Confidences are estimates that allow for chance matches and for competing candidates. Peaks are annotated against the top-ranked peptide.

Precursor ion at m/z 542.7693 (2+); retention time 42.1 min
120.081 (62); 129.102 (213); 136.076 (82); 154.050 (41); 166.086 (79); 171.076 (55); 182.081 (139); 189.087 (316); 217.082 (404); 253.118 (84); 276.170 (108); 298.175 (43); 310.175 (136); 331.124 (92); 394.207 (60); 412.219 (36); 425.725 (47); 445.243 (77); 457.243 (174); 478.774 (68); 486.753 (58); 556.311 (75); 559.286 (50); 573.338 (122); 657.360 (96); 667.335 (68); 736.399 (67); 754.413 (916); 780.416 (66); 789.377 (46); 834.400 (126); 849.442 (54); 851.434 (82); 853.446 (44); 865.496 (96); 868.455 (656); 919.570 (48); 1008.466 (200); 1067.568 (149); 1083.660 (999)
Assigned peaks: 120.08 [immonium F], 136.08 [immonium Y], 182.08 [y1], 189.09 [a2], 217.08 [b2], 276.17 [internal FK], 298.18 [internal PTV], 310.18 [y2], 331.12 [b3], 412.22 [internal NPTV], 425.73 [y7-H2O++], 445.24 [internal PTVF], 457.24 [y3], 556.31 [y4], 573.34 [internal PTVFK], 657.36 [y5], 736.40 [y6-H2O], 754.41 [y6], 851.43 [y7-NH3], 868.46 [y7]
Match: SENPTVFKY, firm, 99%
Modifications: none
Formula: C50H73N11O16
Calculated monoisotopic mass: 1083.5237 Da
Mass error: +0.3 ppm
Intensity explained: 59%
Source protein: Beta-1,3-glucosyltransferase (B3GLCT, Q6Y288)

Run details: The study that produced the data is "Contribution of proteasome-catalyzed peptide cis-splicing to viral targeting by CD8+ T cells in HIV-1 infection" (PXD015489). Species sampled: Homo sapiens. Sample details: strain: C8166; material: T cell line cells; treatment: uninfected; extract: HLA class I-bound peptides (W6/32 immunoprecipitation). Digestion enzyme: none used. Instrument for these spectra: Orbitrap Fusion Lumos.